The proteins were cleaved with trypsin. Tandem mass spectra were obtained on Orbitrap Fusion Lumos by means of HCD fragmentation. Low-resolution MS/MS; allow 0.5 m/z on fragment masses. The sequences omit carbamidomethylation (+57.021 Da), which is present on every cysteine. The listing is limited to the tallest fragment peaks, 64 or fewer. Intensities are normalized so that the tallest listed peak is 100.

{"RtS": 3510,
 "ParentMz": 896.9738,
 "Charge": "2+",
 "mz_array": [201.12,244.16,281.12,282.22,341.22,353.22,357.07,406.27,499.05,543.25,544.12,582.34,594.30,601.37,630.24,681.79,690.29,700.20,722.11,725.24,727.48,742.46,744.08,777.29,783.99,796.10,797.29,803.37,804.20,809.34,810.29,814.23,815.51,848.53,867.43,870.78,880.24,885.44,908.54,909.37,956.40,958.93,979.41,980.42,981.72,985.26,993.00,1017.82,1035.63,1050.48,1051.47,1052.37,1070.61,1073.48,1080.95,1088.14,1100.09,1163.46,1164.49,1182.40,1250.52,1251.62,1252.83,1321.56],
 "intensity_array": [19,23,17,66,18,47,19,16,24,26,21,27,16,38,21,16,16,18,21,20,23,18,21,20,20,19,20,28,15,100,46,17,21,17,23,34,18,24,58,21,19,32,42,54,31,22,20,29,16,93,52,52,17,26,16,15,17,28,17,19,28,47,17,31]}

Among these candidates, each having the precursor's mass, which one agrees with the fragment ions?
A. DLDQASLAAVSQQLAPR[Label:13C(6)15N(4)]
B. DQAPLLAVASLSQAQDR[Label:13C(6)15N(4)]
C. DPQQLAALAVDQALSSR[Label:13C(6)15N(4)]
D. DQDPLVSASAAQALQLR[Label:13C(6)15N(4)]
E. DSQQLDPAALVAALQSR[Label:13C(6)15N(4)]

Choice A, DLDQASLAAVSQQLAPR[Label:13C(6)15N(4)].

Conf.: near certain, 99%
Peak annotations:
201.12	a2
282.22	y2
353.22	y3
543.25	b5
582.34	y11²⁺
594.30	y5
630.24	b6
722.11	y6
725.24	b7-H2O
797.29	b8-NH3
809.34	y7
810.29	y7 M+1
814.23	b8
867.43	b9-H2O
885.44	b9
908.54	y8
909.37	y8 M+1
979.41	y9
1050.48	y10
1051.47	y10 M+1
1163.46	y11
1164.49	y11 M+1
1182.40	b12-NH3
1250.52	y12
1321.56	y13